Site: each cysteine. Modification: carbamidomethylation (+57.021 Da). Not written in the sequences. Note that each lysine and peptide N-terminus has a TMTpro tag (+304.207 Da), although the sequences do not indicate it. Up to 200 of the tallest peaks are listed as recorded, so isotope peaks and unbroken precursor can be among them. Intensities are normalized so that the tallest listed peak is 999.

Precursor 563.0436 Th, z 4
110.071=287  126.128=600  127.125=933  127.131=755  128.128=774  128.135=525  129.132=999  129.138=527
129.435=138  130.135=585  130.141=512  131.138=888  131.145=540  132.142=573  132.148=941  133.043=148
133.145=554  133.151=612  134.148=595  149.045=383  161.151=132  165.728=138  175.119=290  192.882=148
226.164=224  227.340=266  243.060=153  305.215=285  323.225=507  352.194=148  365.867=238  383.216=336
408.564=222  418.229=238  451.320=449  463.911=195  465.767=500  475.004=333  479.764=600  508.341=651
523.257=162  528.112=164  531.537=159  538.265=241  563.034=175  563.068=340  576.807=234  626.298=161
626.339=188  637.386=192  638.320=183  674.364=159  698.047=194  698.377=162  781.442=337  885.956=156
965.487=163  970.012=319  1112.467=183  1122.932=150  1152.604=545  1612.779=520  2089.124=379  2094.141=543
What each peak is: 129.132 is reporter ion | 132.148 is reporter ion | 127.125 is reporter ion | 131.138 is reporter ion | 128.128 is reporter ion | 127.131 is reporter ion | 508.341 is y2 | 133.151 is reporter ion | 126.128 is reporter ion | 479.764 is b5²⁺ | 134.148 is reporter ion | 130.135 is reporter ion | 132.142 is reporter ion | 133.145 is reporter ion | 1152.604 is b7 | 131.145 is reporter ion | 129.138 is reporter ion | 128.135 is reporter ion | 1612.779 is b11 | 130.141 is reporter ion | 451.320 is y1 | 110.071 is imm H | 305.215 is whole tag | 538.265 is b11³⁺ | 365.867 is b6³⁺ | 576.807 is b7²⁺ | 226.164 is y1²⁺ | 637.386 is y3 | 626.339 is b8²⁺ | 133.043 is imm C(cam)
Ranked matches:
  RICSHHGVCSNEGK [high]
Modified residues: only the fixed ones | Theoretical neutral mass: 2248.1450 Da | Backbone bonds with an ion: 7 of 13 | Observed mass: 2248.145 Da | Order taken from the database: R1-H5, C9-N11

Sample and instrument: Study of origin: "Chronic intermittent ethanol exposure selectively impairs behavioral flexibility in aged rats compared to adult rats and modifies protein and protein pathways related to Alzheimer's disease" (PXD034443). The biological material was derived from Rattus norvegicus. The sample: material: hippocampus; time: young adult (8 weeks old at start); tmt mix: ethanol gavage and water gavage rats; fraction: 4. Enzymatic digestion was performed using trypsin. For these measurements the instrument was Q Exactive HF.